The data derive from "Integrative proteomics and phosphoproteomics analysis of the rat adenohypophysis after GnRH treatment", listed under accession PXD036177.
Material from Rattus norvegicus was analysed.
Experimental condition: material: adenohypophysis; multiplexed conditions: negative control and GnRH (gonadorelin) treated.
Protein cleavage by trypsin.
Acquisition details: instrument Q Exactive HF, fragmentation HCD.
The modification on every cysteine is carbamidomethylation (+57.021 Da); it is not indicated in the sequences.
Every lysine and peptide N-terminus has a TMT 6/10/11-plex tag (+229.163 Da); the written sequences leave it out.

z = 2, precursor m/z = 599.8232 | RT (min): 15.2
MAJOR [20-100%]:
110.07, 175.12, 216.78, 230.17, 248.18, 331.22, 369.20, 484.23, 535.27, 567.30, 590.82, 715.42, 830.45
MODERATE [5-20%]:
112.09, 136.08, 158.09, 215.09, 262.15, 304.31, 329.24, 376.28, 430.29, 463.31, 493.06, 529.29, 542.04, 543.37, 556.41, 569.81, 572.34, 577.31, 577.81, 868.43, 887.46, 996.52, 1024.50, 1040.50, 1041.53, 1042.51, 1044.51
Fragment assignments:
- y1, 175.12
- y3, 369.20
- y4, 484.23
- y8, 868.43
- b1, 331.22
- b2, 430.29
- b3, 543.37
- b5, 715.42
- b6, 830.45
- b7, 887.46
- y1-NH3, 158.09
- p-H2O^2+, 590.82
- H immonium, 110.07
- R-NH3 immonium, 112.09
- tag ion, 230.17
ID: TVLGN[Deamidated]DGHR
Assignment confidence: firm, 99%
PTMs: deamidation on N5
Formula: C47[13C]4H84N15[15N]O17
Calculated monoisotopic mass: 1197.6305 Da
Precursor error: +1.1 ppm
Bond coverage: 7 of 8
Neutral mass: 1197.632 Da
Order taken from the database: G4-N5